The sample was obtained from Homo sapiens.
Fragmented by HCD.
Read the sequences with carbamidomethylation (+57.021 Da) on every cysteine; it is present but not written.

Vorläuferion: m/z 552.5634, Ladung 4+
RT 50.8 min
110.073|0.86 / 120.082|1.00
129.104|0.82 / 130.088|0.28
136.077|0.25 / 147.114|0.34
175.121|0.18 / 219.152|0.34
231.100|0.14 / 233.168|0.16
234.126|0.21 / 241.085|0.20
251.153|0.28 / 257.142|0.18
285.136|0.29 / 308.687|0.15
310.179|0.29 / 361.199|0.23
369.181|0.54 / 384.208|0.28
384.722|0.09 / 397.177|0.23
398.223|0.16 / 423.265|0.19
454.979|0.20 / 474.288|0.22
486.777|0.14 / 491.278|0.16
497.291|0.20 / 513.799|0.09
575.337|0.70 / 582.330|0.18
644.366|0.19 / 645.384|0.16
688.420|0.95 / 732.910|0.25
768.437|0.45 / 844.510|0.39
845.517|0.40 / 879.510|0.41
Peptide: FVHLFVSTLHFPHEQKIK
Certainty: 0.99
Modified residues: none
Monoisotopic mass: 2206.2051 Da
Protein's organism: Homo sapiens
Observed mass: 2206.224 Da
Ions assigned: 120.08 is imm(F), 110.07 is imm(H), 129.10 is y1-H2O, 879.51 is y7, 147.11 is y1, 219.15 is a2, 384.21 is b3, 130.09 is y1-NH3, 732.91 is y12 2+, 497.29 is b4, 644.37 is b5, 582.33 is y9 2+, 398.22 is internal HLF, 645.38 is y5, 513.80 is y8 2+